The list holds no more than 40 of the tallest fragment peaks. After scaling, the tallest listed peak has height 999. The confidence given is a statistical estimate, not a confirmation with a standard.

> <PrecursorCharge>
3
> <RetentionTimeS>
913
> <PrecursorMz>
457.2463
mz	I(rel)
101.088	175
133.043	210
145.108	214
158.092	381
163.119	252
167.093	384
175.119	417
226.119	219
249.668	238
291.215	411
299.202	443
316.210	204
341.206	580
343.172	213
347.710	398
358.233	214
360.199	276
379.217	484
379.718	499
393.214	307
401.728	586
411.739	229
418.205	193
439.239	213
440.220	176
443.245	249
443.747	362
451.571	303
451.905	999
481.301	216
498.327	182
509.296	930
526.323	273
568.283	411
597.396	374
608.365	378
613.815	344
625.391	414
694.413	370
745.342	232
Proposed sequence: (itraq4)-GRPAVC(cam)QPQGR (near certain, 99%)
Molecular formula: C53[13C]3H96N21[15N]O16S | Matched intensity: 47% | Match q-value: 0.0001 | Taxon: Homo sapiens | Measured neutral mass: 1368.717 Da | Order not shown by the fragments: G1-R2, P3-A4, Q7-P8, Q9-G10
Assigned peaks:
| m/z | ion |
|---|---|
| 133.04 | imm. C(cam) |
| 145.11 | tag ion |
| 158.09 | y1-NH3 |
| 175.12 | y1 |
| 341.21 | b2-NH3 |
| 343.17 | y3-NH3 |
| 358.23 | b2 |
| 360.20 | y3 |
| 393.21 | b6++ |
| 439.24 | y4-H2O |
| 451.57 | precursor-NH3+++ |
| 498.33 | a4 |
| 509.30 | b4-NH3 |
| 526.32 | b4 |
| 568.28 | y5-NH3 |
| 597.40 | a5 |
| 608.37 | b5-NH3 |
| 625.39 | b5 |
| 745.34 | y6 |

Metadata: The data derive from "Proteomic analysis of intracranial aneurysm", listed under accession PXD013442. This one is from Homo sapiens. The sample: material: brain vessel tissue; groups in itraq mix: control and three intracranial aneurysm subgroups (pooled). Digestion was done with trypsin. Acquisition details: instrument LTQ Orbitrap, fragmentation HCD.